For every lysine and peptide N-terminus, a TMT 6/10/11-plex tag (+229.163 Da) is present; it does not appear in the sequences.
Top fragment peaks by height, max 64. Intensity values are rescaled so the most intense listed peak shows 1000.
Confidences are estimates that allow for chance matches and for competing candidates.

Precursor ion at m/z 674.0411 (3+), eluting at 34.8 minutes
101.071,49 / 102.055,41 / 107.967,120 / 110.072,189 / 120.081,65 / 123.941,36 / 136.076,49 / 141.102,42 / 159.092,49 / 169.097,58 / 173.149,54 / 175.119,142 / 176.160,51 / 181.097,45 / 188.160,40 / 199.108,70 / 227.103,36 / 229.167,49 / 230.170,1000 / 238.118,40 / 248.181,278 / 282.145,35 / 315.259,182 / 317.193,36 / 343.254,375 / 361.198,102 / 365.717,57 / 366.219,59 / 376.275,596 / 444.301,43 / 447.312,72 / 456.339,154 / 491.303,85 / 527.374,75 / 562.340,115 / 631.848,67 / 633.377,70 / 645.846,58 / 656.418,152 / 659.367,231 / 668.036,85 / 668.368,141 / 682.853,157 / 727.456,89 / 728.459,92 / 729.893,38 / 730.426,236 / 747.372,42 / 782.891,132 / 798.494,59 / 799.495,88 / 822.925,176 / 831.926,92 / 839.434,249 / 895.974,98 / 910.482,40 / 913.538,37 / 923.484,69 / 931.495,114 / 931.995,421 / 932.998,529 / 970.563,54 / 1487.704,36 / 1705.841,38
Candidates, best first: unidentified

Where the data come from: The sample analysed here came from Eriocheir sinensis. Sample conditions: material: androgenic gland. Digested with trypsin. Instrument: Q Exactive HF (fragmentation by HCD).